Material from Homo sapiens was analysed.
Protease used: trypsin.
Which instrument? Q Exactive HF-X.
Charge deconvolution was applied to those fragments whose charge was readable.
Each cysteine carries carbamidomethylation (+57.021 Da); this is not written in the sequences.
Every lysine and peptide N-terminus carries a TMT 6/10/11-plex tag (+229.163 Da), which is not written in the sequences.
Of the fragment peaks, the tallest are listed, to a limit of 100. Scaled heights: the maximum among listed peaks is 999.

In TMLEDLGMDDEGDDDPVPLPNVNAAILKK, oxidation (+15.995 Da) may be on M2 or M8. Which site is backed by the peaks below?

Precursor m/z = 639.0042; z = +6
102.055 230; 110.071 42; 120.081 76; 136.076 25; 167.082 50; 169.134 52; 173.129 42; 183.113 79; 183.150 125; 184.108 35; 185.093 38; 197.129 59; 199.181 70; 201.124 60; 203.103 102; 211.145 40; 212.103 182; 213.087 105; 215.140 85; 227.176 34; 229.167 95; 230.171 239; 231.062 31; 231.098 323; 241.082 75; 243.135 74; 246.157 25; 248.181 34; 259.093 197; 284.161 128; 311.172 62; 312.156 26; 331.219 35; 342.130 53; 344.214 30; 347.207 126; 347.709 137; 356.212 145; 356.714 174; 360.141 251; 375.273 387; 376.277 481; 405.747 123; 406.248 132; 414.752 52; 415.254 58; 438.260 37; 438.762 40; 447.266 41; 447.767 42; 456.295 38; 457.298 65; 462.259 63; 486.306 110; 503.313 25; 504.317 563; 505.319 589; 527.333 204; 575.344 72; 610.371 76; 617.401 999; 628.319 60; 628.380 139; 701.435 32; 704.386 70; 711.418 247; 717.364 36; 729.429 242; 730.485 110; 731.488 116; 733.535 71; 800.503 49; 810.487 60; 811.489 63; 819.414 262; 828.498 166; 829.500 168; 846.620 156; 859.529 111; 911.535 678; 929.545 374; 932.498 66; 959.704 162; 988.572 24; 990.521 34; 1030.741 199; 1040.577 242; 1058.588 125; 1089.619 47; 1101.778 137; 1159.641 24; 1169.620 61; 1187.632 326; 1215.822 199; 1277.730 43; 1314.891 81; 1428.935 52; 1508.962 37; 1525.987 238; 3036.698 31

The site is M8: TMLEDLGM[+15.9949]DDEGDDDPVPLPNVNAAILKK. The ions b3 at 575.344, b4 at 704.386 and b5 at 819.414 fit M8 and not M2.

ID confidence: 99%
Interpreted peaks: 376.277 -> y1, 819.414 -> b5, 230.171 -> whole tag, 1525.987 -> y10, 102.055 -> immonium E, 1215.822 -> y7, 1030.741 -> y5, 959.704 -> y4, 846.620 -> y3, 1101.778 -> y6, 1314.891 -> y8, 575.344 -> b3, 733.535 -> y2, 704.386 -> b4, 932.498 -> b6, 462.259 -> b2, 1428.935 -> y9, 1508.962 -> y10-NH3, 331.219 -> b1